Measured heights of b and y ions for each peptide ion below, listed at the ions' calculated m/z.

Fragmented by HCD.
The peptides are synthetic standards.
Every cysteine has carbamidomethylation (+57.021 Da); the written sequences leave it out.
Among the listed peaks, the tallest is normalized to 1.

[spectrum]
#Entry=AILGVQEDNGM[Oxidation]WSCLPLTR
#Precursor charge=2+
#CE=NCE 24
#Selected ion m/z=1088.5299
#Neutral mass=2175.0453
1991.931 = 0.006 <y17+>
1878.847 = 0.022 <y16+>
1821.826 = 0.008 <y15+>
1722.757 = 0.125 <y14+>
1690.756 = 0.084 <b15+>
1594.699 = 0.111 <y13+>
1577.672 = 0.041 <b14+>
1465.656 = 0.116 <y12+>
1417.642 = 0.024 <b13+>
1350.629 = 0.080 <y11+>
1330.610 = 0.044 <b12+>
1236.586 = 0.099 <y10+>
1179.565 = 0.030 <y9+>
1144.530 = 0.042 <b11+>
1053.011 = 0.007 <y18++>
1032.530 = 0.155 <y8+>
996.469 = 0.221 <y17++>
939.927 = 0.092 <y16++>
911.417 = 0.029 <y15++>
861.882 = 0.088 <y14++>
846.450 = 0.228 <y7+>
826.430 = 0.040 <b8+>
759.418 = 0.125 <y6+>
711.404 = 0.075 <b7+>
599.388 = 0.161 <y5+>
582.361 = 0.073 <b6+>
486.303 = 1.000 <y4+>
454.302 = 0.150 <b5+>
389.251 = 0.036 <y3+>
355.234 = 0.137 <b4+>
298.213 = 0.038 <b3+>
276.167 = 0.102 <y2+>
185.128 = 0.066 <b2+>
175.119 = 0.110 <y1+>

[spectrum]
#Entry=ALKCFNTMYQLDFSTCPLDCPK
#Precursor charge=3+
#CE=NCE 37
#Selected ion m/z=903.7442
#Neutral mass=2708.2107
1452.650 = 0.028 <y12+>
1339.566 = 0.094 <y11+>
1224.539 = 0.095 <y10+>
1129.517 = 0.038 <b9+>
1077.470 = 0.183 <y9+>
990.438 = 0.155 <y8+>
966.454 = 0.088 <b8+>
889.391 = 0.206 <y7+>
835.413 = 0.096 <b7+>
734.365 = 0.048 <b6+>
729.360 = 1.000 <y6+>
632.307 = 0.138 <y5+>
620.323 = 0.062 <b5+>
519.223 = 0.327 <y4+>
473.254 = 0.109 <b4+>
418.210 = 0.051 <b7++>
404.196 = 0.621 <y3+>
365.184 = 0.040 <y6++>
313.223 = 0.021 <b3+>
244.166 = 0.430 <y2+>
185.128 = 0.055 <b2+>
147.113 = 0.121 <y1+>

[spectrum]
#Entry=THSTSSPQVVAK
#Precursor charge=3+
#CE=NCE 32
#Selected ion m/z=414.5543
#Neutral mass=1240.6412
641.398 = 0.494 <y6+>
601.258 = 0.341 <b6+>
544.345 = 0.270 <y5+>
427.194 = 0.177 <b4+>
416.287 = 0.393 <y4+>
326.146 = 0.221 <b3+>
321.203 = 0.922 <y6++>
317.218 = 0.412 <y3+>
239.114 = 1.000 <b2+>
218.150 = 0.706 <y2+>
147.113 = 0.870 <y1+>

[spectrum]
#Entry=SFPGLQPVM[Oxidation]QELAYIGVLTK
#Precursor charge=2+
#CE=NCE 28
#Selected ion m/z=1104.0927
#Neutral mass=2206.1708
1577.861 = 0.259 <y14+>
1381.740 = 0.027 <y12+>
1234.704 = 0.023 <y11+>
1106.646 = 0.019 <y10+>
1060.577 = 0.019 <y19++>
987.042 = 1.000 <y18++>
864.519 = 0.041 <y8+>
853.463 = 0.054 <y15++>
789.434 = 0.097 <y14++>
630.419 = 0.063 <y6+>
630.325 = 0.105 <b6+>
517.334 = 0.078 <y5+>
502.266 = 0.096 <b5+>
389.182 = 0.023 <b4+>
361.245 = 0.104 <y3+>
248.160 = 0.054 <y2+>
235.108 = 0.016 <b2+>
147.113 = 0.015 <y1+>

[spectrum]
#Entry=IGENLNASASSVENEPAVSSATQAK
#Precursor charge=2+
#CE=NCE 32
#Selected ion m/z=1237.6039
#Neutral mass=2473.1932
1947.925 = 0.037 <y20+>
1833.882 = 0.056 <y19+>
1762.845 = 0.139 <y18+>
1675.813 = 0.162 <y17+>
1604.776 = 0.231 <y16+>
1517.744 = 0.100 <y15+>
1430.712 = 0.114 <y14+>
1331.644 = 0.227 <y13+>
1202.601 = 0.217 <y12+>
1088.558 = 0.148 <y11+>
959.516 = 1.000 <y10+>
957.464 = 0.038 <b10+>
862.463 = 0.055 <y9+>
799.394 = 0.050 <b8+>
791.426 = 0.145 <y8+>
712.362 = 0.096 <b7+>
692.357 = 0.632 <y7+>
641.325 = 0.094 <b6+>
605.325 = 0.177 <y6+>
527.282 = 0.134 <b5+>
518.293 = 0.114 <y5+>
447.256 = 0.177 <y4+>
414.198 = 0.219 <b4+>
346.208 = 0.066 <y3+>
300.155 = 0.047 <b3+>
218.150 = 0.084 <y2+>
171.113 = 0.049 <b2+>
147.113 = 0.024 <y1+>